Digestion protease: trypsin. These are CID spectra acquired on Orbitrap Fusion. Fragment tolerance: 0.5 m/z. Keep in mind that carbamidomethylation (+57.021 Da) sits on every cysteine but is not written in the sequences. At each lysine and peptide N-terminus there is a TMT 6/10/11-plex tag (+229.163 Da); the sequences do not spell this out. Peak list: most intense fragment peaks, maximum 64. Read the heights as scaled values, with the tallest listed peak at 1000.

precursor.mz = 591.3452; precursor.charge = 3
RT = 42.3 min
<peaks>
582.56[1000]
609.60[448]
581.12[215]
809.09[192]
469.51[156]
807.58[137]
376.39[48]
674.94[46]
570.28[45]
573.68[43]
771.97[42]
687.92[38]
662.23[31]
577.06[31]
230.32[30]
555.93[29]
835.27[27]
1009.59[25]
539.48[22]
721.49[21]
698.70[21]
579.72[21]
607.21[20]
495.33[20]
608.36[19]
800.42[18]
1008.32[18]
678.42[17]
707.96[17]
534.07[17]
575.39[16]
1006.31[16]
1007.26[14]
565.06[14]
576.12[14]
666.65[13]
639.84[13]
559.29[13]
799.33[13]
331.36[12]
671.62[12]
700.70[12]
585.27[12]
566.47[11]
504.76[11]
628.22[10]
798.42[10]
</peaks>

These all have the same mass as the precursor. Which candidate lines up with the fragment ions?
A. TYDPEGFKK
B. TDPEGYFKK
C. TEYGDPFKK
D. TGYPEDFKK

Best fit: A
Ion matches (b and y): 10 for A, 4 for B, 5 for C and 4 for D.

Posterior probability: 0.99
Ion assignments:
376.39 y1
469.51 y4(2+)
582.56 y6(2+)
721.49 y8(2+)
609.60 b3
573.68 y6-18(2+)
807.58 a5